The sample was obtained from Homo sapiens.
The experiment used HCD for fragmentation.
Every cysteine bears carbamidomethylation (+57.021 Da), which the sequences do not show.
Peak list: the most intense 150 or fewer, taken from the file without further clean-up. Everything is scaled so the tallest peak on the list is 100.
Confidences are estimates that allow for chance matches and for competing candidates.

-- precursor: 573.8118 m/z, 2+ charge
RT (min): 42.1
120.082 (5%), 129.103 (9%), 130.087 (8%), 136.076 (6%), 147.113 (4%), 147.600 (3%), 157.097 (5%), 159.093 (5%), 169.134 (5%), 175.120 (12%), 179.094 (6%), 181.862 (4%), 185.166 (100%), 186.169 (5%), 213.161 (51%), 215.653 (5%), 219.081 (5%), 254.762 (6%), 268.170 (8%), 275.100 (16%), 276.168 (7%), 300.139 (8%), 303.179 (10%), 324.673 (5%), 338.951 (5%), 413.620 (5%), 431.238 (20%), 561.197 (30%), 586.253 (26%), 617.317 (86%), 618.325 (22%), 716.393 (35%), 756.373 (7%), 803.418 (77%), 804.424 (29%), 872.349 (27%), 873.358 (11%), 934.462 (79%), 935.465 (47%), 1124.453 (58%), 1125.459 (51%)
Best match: VLMSVWQQR
Confidence in the match: confident
Modified residues: none; Error: +6.5 ppm; Intensity explained: 64%; Residues whose order the peaks leave open: V1-L2
Assignments:
a2 185.17
y4 617.32
y7 934.46
y6 803.42
b2 213.16
y7 iso1 935.47
b6 716.39
y6 iso1 804.42
y4 iso1 618.33
b4 431.24
y1 175.12
y2 303.18
int. MS 219.08
a2 iso1 186.17
immonium W 159.09